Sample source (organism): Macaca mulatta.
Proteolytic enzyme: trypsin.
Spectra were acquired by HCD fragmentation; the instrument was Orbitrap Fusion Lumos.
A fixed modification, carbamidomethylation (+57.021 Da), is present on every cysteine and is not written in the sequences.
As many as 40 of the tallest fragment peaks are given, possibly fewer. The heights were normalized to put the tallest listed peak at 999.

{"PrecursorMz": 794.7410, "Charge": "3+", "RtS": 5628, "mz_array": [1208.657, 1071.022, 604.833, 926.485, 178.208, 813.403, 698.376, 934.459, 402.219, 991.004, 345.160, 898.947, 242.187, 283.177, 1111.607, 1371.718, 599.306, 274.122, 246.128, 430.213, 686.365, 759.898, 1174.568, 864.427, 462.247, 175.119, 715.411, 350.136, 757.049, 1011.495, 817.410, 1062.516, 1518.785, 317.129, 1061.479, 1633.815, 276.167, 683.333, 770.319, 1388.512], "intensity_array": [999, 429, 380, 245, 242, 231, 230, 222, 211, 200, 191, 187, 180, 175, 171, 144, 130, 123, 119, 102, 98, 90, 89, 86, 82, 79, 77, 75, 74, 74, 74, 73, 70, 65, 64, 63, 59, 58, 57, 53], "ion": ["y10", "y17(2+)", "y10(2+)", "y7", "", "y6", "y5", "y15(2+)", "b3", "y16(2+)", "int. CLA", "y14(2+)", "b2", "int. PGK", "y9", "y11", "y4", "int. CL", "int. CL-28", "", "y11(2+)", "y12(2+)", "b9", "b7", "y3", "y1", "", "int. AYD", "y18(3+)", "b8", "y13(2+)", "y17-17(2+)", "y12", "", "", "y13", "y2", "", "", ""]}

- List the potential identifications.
  LKCLAYDFYPGKIDVHWTR
Est. probability: 0.99
Close rivals: -